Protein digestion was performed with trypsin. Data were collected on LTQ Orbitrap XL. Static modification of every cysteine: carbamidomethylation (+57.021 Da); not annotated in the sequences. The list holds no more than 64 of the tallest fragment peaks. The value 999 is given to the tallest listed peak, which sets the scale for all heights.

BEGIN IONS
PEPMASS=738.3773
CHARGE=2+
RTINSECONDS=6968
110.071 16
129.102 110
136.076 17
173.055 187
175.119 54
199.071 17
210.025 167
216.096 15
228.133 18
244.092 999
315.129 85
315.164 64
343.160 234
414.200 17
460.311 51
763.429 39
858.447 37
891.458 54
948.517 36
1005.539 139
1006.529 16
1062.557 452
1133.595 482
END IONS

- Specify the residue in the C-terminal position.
  That is lysine (K).

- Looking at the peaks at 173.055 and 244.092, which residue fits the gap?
  Gap: 71.037 | Match: alanine (A) | Residue mass: 71.037

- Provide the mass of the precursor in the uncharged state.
  1474.740 Da, from (m/z − 1.00728) × 2.

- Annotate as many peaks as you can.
  460.31 [y4], 763.43 [y7 +TAM], 948.52 [y10 +GGA], 1005.54 [y11 +G], 1062.56 [y12 +G], 1133.60 [y13 +A], 173.06 [b2 +DG], 244.09 [b3 +A], 343.16 [b4 +V], 414.20 [b5 +A], 129.10 [y1-H2O], 216.10 [a3], 315.16 [a4], 228.13 [int(GAV)]

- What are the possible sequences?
  DGAVAGGGGATAMTVLK - near certain

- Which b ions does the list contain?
  b2, b3, b4 and b5.

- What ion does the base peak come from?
  m/z 244.092 is b3: the first 3 residues (DGA), charge 1+.

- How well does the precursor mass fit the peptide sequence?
  By calculation the m/z is 738.3798, which means an error of -3.3 ppm.